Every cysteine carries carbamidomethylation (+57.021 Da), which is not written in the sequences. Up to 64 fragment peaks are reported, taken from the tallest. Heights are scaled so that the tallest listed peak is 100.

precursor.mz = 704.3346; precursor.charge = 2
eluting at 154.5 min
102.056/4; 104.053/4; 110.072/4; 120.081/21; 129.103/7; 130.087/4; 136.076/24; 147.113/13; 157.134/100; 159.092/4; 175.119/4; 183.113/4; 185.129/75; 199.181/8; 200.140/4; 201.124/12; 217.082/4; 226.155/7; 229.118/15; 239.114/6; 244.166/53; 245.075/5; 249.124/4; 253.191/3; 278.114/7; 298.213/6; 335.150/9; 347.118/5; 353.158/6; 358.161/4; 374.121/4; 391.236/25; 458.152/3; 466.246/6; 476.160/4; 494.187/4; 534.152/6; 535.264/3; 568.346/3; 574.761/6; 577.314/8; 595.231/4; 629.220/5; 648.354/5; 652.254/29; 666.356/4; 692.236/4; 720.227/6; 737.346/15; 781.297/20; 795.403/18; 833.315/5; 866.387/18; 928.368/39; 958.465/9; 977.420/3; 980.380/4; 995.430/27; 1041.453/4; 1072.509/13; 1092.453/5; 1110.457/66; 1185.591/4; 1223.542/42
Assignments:
147.113	y1
244.166	y2
391.236	y3
577.314	y4
737.346	y5
866.387	y6
995.430	y7
1110.457	y8
1223.542	y9
185.129	b2
298.213	b3
129.103	y1-H2O
130.087	y1-NH3
226.155	y2-H2O
977.420	y7-H2O
1092.453	y8-H2O
157.134	a2
201.124	int(LD-CO)
229.118	int(LD)
347.118	int(CW)
358.161	int(LDE)
374.121	int(DEE)
458.152	int(ECW-H2O)
476.160	int(ECW)
494.187	int(CWF)
534.152	int(DEEC)
102.056	Imm-E
120.081	Imm-F
159.092	Imm-W
Proposed sequence: ALLDEECWFPK [0.99]
Mods: only the fixed ones; Elemental formula: C65H94N14O19S; Precursor mass error: +0.4 ppm; Share of listed intensity explained: 66%; Termini: one end was not made by the enzyme; Order taken from the database: A1-L2

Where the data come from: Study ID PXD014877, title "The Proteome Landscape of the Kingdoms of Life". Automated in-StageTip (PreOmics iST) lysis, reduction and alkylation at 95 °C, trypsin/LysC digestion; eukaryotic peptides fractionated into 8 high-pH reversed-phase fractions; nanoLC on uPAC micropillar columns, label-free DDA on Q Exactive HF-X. Digest: trypsin. Peptide fragmentation: HCD.